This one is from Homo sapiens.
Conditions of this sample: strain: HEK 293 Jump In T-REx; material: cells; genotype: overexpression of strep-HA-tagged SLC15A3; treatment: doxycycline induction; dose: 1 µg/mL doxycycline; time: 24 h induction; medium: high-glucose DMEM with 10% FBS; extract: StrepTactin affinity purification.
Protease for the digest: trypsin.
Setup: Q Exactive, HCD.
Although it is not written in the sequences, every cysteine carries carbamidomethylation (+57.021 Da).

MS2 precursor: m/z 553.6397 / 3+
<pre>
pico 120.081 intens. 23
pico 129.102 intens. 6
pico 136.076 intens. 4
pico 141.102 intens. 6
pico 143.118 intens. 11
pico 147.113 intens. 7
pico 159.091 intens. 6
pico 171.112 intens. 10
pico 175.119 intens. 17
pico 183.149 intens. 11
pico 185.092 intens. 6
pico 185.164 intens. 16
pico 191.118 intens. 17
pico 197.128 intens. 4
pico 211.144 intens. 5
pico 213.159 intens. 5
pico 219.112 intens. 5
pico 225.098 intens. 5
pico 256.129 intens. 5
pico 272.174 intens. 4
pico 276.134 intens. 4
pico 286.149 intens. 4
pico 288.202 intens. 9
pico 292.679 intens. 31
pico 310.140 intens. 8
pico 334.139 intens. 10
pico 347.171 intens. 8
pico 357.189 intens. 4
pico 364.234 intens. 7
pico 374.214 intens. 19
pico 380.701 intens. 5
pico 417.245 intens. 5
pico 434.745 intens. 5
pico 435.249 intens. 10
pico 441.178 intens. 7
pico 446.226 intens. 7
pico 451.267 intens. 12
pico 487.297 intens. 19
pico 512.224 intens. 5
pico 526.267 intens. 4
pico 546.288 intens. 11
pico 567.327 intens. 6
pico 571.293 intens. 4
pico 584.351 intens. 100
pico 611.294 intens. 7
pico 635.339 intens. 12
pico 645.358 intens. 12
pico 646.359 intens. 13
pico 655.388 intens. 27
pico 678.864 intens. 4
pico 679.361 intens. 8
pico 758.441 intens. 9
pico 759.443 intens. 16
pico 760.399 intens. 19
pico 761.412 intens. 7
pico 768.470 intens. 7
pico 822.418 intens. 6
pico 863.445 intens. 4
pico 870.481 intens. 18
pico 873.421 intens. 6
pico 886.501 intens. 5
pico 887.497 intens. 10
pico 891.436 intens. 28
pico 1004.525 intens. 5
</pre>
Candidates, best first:
#1 LLHSPPDMLAPLAQR (99%)
Mods: none
Elemental formula: C74H123N21O20S
Mass error: -0.1 ppm
Explained intensity: 53%
Backbone bonds with an ion: 10 of 14
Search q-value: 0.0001
Source protein: Adhesion G-protein coupled receptor G2 (ADGRG2, Q8IZP9)
Peak identities:
y1 175.119
int(PL-CO) 183.149
int(SP) 185.092
int(PL) 211.144
int(HS) 225.098
y2-NH3 286.149
y5++ 292.679
int(PPD) 310.140
y3-NH3 357.189
b3 364.234
y3 374.214
b7++ 380.701
int(PPDM) 441.178
b8++ 446.226
b4 451.267
y4 487.297
y5-NH3 567.327
y5 584.351
y6 655.388
b13++ 678.864
b7 760.399
y7 768.470
a8 863.445
b8-H2O 873.421
b8 891.436
b9 1004.525